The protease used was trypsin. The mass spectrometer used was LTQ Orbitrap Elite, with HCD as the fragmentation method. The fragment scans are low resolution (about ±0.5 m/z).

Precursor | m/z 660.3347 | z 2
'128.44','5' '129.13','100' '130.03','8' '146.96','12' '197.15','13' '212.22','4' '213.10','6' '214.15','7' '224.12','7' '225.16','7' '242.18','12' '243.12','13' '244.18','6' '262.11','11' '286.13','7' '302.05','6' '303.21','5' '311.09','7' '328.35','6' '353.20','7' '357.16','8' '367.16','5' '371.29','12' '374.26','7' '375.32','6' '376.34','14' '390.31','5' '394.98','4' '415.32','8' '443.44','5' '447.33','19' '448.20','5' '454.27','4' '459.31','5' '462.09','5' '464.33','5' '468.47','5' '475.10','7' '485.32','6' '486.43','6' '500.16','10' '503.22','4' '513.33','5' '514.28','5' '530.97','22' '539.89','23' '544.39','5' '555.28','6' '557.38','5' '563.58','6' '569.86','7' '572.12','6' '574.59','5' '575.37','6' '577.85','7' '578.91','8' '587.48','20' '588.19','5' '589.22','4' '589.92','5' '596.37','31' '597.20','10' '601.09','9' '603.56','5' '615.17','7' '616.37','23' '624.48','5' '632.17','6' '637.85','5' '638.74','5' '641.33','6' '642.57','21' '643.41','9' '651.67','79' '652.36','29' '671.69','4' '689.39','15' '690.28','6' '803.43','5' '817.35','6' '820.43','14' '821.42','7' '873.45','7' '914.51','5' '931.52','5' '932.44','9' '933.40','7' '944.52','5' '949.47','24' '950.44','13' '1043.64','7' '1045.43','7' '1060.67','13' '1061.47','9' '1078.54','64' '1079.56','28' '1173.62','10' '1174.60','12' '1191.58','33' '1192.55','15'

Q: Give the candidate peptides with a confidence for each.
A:
1) KIEEMNKANDK: confident

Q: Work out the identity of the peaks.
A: y1-H2O 129.13; parent-H2O^2 651.67; y9 1078.54; y10 1191.58; y10^2 596.37; y9+i 1079.56; y8 949.47; y9^2 539.89; b10^2 or y10-H2O^2 587.48; y4 447.33; y10+i 1192.55; y6 689.39; y7 820.43; y3 376.34; y8+i 950.44; b2 242.18; y10-NH3 1174.60; b3 371.29; y2 262.11; b4 500.16; b10 1173.62; y8-NH3 932.44; b3-H2O 353.20; y7+i 821.42; b7 873.45; a2 214.15; b2-NH3 225.16; b2-H2O 224.12; y6+i 690.28; y5 575.37; y5-H2O 557.38; y8-H2O 931.52; y4+i 448.20; b8 944.52; y7-NH3 803.43

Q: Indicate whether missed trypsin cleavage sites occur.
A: Total missed: 2 (after K1 and K7).

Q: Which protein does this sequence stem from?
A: Small ribosomal subunit protein uS19 (rpsS, B8I7Y3, Ruminiclostridium cellulolyticum), residues 18 to 28.